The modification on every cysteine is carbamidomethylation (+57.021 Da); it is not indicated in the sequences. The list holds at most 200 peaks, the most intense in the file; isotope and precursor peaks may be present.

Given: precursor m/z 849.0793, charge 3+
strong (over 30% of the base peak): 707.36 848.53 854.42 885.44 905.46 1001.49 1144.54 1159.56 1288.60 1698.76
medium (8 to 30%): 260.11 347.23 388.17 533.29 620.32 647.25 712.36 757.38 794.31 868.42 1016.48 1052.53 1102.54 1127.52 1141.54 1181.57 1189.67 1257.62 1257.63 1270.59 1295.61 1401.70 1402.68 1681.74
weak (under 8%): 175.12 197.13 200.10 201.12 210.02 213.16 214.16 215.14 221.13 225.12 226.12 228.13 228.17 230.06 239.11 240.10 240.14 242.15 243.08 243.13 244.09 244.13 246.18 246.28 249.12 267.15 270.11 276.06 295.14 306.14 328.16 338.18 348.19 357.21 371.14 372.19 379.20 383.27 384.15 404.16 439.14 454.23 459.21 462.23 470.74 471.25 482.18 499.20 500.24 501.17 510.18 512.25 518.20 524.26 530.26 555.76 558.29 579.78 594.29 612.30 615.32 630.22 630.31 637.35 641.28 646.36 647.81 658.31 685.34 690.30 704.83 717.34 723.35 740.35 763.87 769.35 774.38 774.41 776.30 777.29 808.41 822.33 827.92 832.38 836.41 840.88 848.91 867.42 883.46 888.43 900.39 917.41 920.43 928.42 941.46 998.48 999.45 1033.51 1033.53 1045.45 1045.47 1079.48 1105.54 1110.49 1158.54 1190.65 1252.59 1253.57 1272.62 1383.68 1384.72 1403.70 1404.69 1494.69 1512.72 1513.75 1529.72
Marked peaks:
mz,ion
246.18,y2 +VK
347.23,y3 +T
533.29,y5 +GE
267.15,y5(2+)
620.32,y6 +S
707.36,y7 +S
854.42,y8 +F
1001.49,y9 +F
1102.54,y10 +T
1159.56,y11 +G
1288.60,y12 +E
1401.70,y13 +I
228.17,b2 +VK
357.21,b3 +E
471.25,b4 +N
558.29,b5 +S
757.38,b7 +AQ
379.20,b7(2+)
885.44,b8 +Q
1016.48,b9 +M
1144.54,b10 +Q
1257.62,b11 +I
836.41,y8-18
1141.54,y11-18
1270.59,y12-18
1383.68,y13-18
1512.72,y14-17
454.23,b4-17
612.30,b6-17
868.42,b8-17
998.48,b9-18
999.45,b9-17
1127.52,b10-17
763.87,b14-18(2+)
200.10,internal AQ
201.12,internal TV
214.16,internal QI-28
215.14,internal IE-28
221.13,internal TF-28
225.12,internal IE-18
242.15,internal QI
243.13,internal IE
249.12,internal TF
260.11,internal QM
295.14,internal FF
306.14,internal GTF
328.16,internal AQQ
372.19,internal KEN
Possible identities:
  VKENSAQQMQIEGTFFSSGETVK | 99%
Mods: none | Chemical formula: C109H173N29O39S | Mass error: -0.2 ppm | Share of listed intensity explained: 53% | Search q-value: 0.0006 | Source protein: Vitellogenin (NEMVEDRAFT_v1g205229, A7S177) | Protein positions: 1126-1148 | Taxon: Nematostella vectensis | Neutral mass: 2544.216 Da | Stretches of unproven order: V1-K2, A6-Q7, G19-E20, V22-K23

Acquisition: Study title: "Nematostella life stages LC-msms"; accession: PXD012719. Organism of origin: Nematostella vectensis. The protein sample was treated with trypsin for digestion. Measured on Q Exactive. Fragments with a clear isotope pattern were recalculated as singly charged ions.